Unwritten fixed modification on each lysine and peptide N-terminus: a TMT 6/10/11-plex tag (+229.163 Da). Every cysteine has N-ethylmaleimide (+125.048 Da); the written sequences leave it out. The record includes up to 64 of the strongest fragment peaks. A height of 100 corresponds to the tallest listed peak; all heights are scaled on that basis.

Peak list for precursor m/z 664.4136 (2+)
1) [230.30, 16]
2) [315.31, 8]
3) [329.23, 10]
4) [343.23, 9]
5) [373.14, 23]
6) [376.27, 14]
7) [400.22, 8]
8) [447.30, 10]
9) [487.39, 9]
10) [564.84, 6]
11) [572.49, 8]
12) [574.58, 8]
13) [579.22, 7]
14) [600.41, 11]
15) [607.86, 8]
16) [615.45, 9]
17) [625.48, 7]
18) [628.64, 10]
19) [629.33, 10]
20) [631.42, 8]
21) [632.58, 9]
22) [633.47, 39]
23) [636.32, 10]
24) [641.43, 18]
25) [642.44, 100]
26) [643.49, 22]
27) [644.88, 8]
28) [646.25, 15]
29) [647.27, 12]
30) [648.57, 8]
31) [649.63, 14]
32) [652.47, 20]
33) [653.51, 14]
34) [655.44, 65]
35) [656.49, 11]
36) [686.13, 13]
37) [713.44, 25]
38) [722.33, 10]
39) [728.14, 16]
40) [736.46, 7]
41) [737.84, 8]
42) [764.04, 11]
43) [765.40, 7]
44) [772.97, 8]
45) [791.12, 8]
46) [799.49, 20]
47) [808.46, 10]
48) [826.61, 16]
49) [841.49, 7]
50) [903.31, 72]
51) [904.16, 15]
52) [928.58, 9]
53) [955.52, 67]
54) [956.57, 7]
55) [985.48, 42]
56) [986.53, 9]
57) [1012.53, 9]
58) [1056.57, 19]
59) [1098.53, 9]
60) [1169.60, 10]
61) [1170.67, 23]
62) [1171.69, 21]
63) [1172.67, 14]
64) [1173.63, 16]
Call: IGSILLETPR
Estimated confidence: 99%
Modified residues: only the fixed ones; Monoisotopic mass: 1326.8074 Da; Precursor mass error: +4.0 ppm; Protein match: ATP-dependent RNA helicase DHX58 (Dhx58, Q99J87); Species: Mus musculus; Residues whose order the peaks leave open: P9-R10
Fragment assignments: a1 = 315.31, b1 = 343.23, y3 = 373.14, b2 = 400.22, b3 = 487.39, b4 = 600.41, precursor-18^2 = 655.44, b5 = 713.44, b6-18 = 808.46, b6 = 826.61, y7 = 841.49, y8 = 928.58, b7 = 955.52, b7+i = 956.57, y9 = 985.48, y9+i = 986.53, b8 = 1056.57

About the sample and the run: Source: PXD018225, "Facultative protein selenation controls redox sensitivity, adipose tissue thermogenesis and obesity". Organism of origin: Mus musculus. The digest was prepared with trypsin. Spectra from LTQ Orbitrap Velos, fragmentation method CID. Fragment masses are of low resolution, good to about 0.5 m/z.